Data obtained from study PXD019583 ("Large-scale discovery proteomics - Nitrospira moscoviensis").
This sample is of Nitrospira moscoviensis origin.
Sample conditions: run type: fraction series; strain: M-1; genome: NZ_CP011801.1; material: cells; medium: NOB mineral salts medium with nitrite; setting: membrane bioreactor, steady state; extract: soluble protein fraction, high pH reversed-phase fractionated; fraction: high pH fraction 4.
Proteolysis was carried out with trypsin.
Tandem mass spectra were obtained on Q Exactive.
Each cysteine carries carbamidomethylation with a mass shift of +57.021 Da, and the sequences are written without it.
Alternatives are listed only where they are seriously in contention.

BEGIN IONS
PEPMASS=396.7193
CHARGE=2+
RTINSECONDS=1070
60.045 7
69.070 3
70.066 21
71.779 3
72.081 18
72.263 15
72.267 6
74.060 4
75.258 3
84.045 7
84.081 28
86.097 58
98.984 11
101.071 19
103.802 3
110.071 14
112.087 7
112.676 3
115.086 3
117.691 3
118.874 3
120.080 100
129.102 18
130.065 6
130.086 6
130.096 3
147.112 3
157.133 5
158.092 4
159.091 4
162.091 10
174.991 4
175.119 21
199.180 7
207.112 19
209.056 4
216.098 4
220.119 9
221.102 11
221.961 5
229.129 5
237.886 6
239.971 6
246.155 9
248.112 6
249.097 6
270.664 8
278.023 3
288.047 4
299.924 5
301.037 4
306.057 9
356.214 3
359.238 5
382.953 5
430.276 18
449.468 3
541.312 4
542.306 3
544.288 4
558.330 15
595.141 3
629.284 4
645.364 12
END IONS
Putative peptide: FSQALAR (99%)
Modified residues: none; Molecular formula: C35H57N11O10; Calculated mass: 791.4290 Da; Error: -6.2 ppm; Backbone bonds with an ion: 6 of 6; From protein: DNA polymerase III subunit delta (holA, A0A0K2GJ29); Residues: 125-131; Protein's organism: Nitrospira moscoviensis; Measured neutral mass: 791.424 Da; Order not fixed by the main ion series: none
Marked peaks: [(120.080, "Imm-F"), (86.097, "Imm-L/I"), (175.119, "y1"), (207.112, "a2"), (101.071, "Imm-Q"), (430.276, "y4"), (558.330, "y5"), (645.364, "y6"), (246.155, "y2"), (84.045, "Imm-Q-NH3"), (112.087, "Imm-R-NH3"), (60.045, "Imm-S"), (229.129, "y2-NH3"), (359.238, "y3"), (216.098, "SQ internal"), (541.312, "y5-NH3"), (158.092, "y1-NH3")]